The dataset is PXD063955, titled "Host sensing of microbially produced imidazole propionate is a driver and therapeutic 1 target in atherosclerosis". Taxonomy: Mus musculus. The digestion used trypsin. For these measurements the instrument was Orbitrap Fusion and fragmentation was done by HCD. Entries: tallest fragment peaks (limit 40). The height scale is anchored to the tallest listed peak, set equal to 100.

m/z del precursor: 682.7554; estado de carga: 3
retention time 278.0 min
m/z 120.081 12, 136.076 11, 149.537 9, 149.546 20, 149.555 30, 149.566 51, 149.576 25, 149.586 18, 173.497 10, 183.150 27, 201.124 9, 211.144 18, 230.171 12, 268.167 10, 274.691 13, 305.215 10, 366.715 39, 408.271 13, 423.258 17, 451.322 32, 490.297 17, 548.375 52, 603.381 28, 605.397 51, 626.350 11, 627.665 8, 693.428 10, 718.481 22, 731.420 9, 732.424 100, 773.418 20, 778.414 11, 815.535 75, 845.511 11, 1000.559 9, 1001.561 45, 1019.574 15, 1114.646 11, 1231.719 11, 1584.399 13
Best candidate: [TMTpro]-GQLEISSLVPLGPK[TMTpro], 0.99
PTMs: a TMTpro tag on the N-terminus and a TMTpro tag on K14
Chemical formula: C81[13C]14H162N18[15N]4O26
Calculated monoisotopic mass: 2045.2382 Da
Intensity explained: 62%
Bond coverage: 10 of 13
Protein match: Rho guanine nucleotide exchange factor 10-like protein (Arhgef10l, A2AWP8)
Position in protein: 581-594
Organism: Mus musculus
Peak assignments:
m/z 120.081 12 [unassigned], 136.076 11 [unassigned], 149.537 9 [unassigned], 149.546 20 [unassigned], 149.555 30 [unassigned], 149.566 51 [unassigned], 149.576 25 [unassigned], 149.586 18 [unassigned], 173.497 10 [unassigned], 183.150 27 [int. PL-CO], 201.124 9 [int. IS], 211.144 18 [int. PL], 230.171 12 [unassigned], 268.167 10 [int. PLG], 274.691 13 [y2^2], 305.215 10 [tag ion], 366.715 39 [unassigned], 408.271 13 [y5^2], 423.258 17 [unassigned], 451.322 32 [y1], 490.297 17 [b2], 548.375 52 [y2], 603.381 28 [b3], 605.397 51 [y3], 626.350 11 [unassigned], 627.665 8 [unassigned], 693.428 10 [unassigned], 718.481 22 [y4], 731.420 9 [unassigned], 732.424 100 [b4], 773.418 20 [unassigned], 778.414 11 [unassigned], 815.535 75 [y5], 845.511 11 [b5], 1000.559 9 [unassigned], 1001.561 45 [b7-H2O], 1019.574 15 [b7], 1114.646 11 [b8-H2O], 1231.719 11 [b9], 1584.399 13 [unassigned]